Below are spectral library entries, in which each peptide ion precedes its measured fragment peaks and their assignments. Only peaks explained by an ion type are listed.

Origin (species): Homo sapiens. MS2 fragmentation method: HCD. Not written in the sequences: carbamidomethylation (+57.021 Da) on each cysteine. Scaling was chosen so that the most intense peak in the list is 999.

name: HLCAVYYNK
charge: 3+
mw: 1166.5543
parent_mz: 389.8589
moz: [110.072,129.103,130.087,136.076,147.113,206.095,223.156,243.146,244.130,251.151,261.156,278.116,299.140,327.134,393.172,407.192,411.182,424.221,454.223,482.220,581.290,587.284]
int: [569,430,110,999,162,70,218,42,149,365,462,66,234,85,164,37,415,247,71,491,85,421]
label: ["imm. H","y1-H2O","y1-NH3","imm. Y","y1","b3(2+)","a2","y2-H2O","y2-NH3","b2","y2","internal-YN","internal-YY-CO","internal-YY","b3-H2O","y3-NH3","b3","y3","a4","b4","b5","y4"]
Certainty: 0.99

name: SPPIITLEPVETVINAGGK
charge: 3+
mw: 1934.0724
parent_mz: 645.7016
moz: [102.056,129.103,147.113,157.098,169.134,173.129,183.150,185.093,197.129,201.124,211.145,215.140,261.156,308.198,326.171,332.193,395.230,421.282,446.237,508.319,542.806,559.320,609.364,658.389,722.447,759.440,833.477,851.489,870.473,888.479,1084.603]
int: [718,332,234,475,999,212,219,378,633,227,214,203,264,198,341,328,213,226,435,217,386,956,175,298,208,573,194,881,173,817,246]
label: ["imm. E","y1-H2O","y1","a2","internal-PV-CO","internal-TV-CO","internal-PI-CO","b2","internal-PV","internal-TV","internal-PI","internal-IT","y3","internal-PPI","internal-EPV","y4","b4","internal-PPII","y5","b5","y11(2+)","y6","b6","y7","b7","y8","b8-H2O","b8","y9-H2O","y9","y11"]
Certainty: 0.99

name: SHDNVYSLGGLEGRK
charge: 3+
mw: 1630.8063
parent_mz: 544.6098
moz: [102.056,110.072,129.103,130.087,136.076,147.113,197.104,225.099,230.077,301.685,330.195,358.706,360.236,402.169,415.251,454.168,458.765,489.280,525.240,553.237,602.360,659.386,704.363,716.297,716.407,785.322,803.335,829.490,916.526]
int: [176,298,259,86,844,138,83,309,93,85,92,352,186,131,140,192,87,283,139,578,96,296,141,136,999,293,248,153,235]
label: ["imm. E","imm. H","y1-H2O","y1-NH3","imm. Y","y1","a2","b2","internal-DN","y5(2+)","y6(2+)","y7(2+)","y3","b7(2+)","y8(2+)","b4","y9(2+)","y4","a5","b5","y5","y6","y13(2+)","b6","y7","b7-H2O","b7","y8","y9"]
Certainty: 0.99

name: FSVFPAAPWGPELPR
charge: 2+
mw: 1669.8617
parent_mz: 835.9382
moz: [120.081,141.102,169.097,175.119,207.114,217.098,217.134,235.108,240.133,245.128,255.146,272.172,316.165,334.176,385.257,387.203,476.256,511.777,595.817,611.352,668.375,854.451,951.505,1022.534,1093.575,1190.631,1337.705]
int: [271,30,158,62,50,127,53,138,214,73,29,68,489,154,61,62,146,30,57,63,144,69,743,138,94,999,105]
label: ["imm. F","internal-PA-CO","internal-PA","y1","a2","b2-H2O","internal-FP-CO","b2","internal-PAA","internal-FP","y2-NH3","y2","b3-H2O","b3","y3","internal-FPAA","y8(2+)","y9(2+)","y11(2+)","y5","y6","y7","y8","y9","y10","y11","y12"]
Certainty: 0.99

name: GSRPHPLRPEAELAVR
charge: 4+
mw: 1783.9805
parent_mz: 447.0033
moz: [102.055,110.072,158.092,175.119,268.140,274.187,301.161,345.224,398.216,417.579,442.498,442.746,443.235,458.305,507.278,520.797,535.273,577.336,587.348,599.820,625.865,664.349,884.481]
int: [96,52,52,169,202,115,52,367,60,573,56,160,114,237,153,50,549,233,59,49,999,290,105]
label: ["imm. E","imm. H","y1-NH3","y1","b5(2+)","y2","b3","y3","b4","y11(3+)","prec-H2O(4+)","y8(2+)","b12(3+)","y4","a5","y9(2+)","b5","y10(2+)","y5","b11(2+)","y11(2+)","b12(2+)","y8"]
Certainty: 0.99